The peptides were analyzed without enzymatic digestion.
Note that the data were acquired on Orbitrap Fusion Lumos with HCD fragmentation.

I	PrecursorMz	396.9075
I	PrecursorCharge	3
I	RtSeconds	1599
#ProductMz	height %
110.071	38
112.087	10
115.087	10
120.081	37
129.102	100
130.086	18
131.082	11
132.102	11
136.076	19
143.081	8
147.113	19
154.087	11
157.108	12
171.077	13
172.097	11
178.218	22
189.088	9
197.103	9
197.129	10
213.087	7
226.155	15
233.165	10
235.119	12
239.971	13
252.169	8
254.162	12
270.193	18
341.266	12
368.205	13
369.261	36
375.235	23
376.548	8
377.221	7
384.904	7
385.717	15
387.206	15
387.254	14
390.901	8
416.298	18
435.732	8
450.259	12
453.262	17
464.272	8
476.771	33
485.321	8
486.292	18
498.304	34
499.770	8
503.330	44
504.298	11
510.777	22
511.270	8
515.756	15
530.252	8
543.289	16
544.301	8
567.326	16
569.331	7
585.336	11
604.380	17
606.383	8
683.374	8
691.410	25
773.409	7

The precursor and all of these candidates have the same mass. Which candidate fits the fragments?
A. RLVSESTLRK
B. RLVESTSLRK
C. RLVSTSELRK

Choice B (RLVESTSLRK). A count of matched b and y ions gives 8 for A, 11 for B and 6 for C.

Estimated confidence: 99%
Assignments: 112.087 R-NH3 immonium; 129.102 y1-H2O; 130.086 y1-NH3; 147.113 y1; 252.169 y4 2+; 270.193 b2; 341.266 a3; 369.261 b3; 390.901 precursor-H2O 3+; 416.298 y3; 485.321 y4-H2O; 498.304 b4; 503.330 y4; 567.326 b5-H2O; 585.336 b5; 604.380 y5; 691.410 y6; 773.409 b7